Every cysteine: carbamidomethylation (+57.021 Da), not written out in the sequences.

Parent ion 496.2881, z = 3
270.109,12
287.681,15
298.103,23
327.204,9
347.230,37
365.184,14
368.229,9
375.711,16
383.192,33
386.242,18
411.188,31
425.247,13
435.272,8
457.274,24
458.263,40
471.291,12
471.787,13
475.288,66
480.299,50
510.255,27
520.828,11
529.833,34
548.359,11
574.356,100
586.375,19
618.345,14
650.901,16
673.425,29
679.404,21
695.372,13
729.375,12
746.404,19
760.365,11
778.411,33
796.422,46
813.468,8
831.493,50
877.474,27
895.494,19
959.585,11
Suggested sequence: EGEIVKGTVVQVTK
Probability: 0.99
Close rivals: -
Modified residues: none
Calculated mass: 1485.8403 Da
Bonds covered: 10 of 13
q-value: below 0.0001
Protein: Small ribosomal subunit protein bS1 (rpsA, Q1D5U8)
Residues: 37-50
Organism: Myxococcus xanthus
Observed mass: 1485.842 Da
Residues the ladder does not order: G7-T8, V12-K14
Peak identities: y(5)^2 = 287.681 | b(3)-H2O = 298.103 | int. VVQ = 327.204 | y(3) = 347.230 | int. VKGT = 386.242 | b(4)-H2O = 411.188 | y(4)-H2O = 457.274 | y(4)-NH3 = 458.263 | y(9)-H2O^2 = 471.291 | y(9)-NH3^2 = 471.787 | y(4) = 475.288 | y(9)^2 = 480.299 | b(5)-H2O = 510.255 | y(10)-H2O^2 = 520.828 | y(10)^2 = 529.833 | y(5) = 574.356 | y(11)^2 = 586.375 | y(12)^2 = 650.901 | y(6) = 673.425 | y(13)^2 = 679.404 | b(7)-H2O = 695.372 | b(8)-H2O = 796.422 | y(8) = 831.493 | b(9)-H2O = 895.494 | y(9) = 959.585

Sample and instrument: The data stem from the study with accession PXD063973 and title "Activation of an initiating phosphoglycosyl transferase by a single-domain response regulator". Derived from Myxococcus xanthus DK 1622. Recorded for this sample: strain: DK1622 background; material: cells. For digestion, trypsin was used. Instrument = Orbitrap Exploris 480; fragmentation = HCD.